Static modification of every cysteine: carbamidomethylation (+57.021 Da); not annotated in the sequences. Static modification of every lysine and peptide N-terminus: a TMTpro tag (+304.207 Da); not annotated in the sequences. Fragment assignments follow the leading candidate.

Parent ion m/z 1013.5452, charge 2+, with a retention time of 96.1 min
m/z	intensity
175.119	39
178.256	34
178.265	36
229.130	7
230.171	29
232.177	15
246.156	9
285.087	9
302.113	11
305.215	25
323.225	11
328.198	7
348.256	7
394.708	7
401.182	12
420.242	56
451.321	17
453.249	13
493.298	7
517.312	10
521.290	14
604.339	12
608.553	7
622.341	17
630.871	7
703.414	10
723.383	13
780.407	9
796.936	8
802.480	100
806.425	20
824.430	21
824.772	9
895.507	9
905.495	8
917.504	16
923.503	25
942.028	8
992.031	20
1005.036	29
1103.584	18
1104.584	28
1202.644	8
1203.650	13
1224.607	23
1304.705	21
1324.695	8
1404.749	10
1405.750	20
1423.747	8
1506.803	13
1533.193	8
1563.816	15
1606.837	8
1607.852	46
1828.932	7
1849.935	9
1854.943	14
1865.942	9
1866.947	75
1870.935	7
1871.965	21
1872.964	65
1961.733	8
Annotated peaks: 175.119 [y1], 246.156 [y2], 517.312 [y5], 604.339 [y6], 703.414 [y7], 802.480 [y8], 917.504 [y9], 1103.584 [y10], 1202.644 [y11], 1404.749 [y13], 1606.837 [y15], 420.242 [b1], 521.290 [b2], 622.341 [b3], 723.383 [b4], 824.430 [b5], 923.503 [b6], 1224.607 [b8], 229.130 [y2-NH3], 328.198 [y3-NH3], 806.425 [b5-H2O], 905.495 [b6-H2O], 493.298 [a2], 895.507 [a6], 1005.036 [precursor-NH3++], 302.113 [internal WD], 401.182 [internal VWD], 305.215 [cleaved tag]
Ranking: {"DTTTTVWDVVSATVAR": "99%"}
Modifications: only the fixed ones
Elemental formula: C82[13C]7H145N21[15N]2O30
Precursor mass error: +2.7 ppm
Intensity explained: 46%
Cleavages seen: 13 of 15
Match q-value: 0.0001
Organism: Mus musculus
Precursor neutral mass: 2025.076 Da
Residues the ladder does not order: A12-V14

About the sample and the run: Species of origin: Mus musculus. Recorded for this sample: material: heart. Peptides were generated by digestion with trypsin. Fragmentation was carried out by HCD, with Orbitrap Fusion Lumos as the instrument.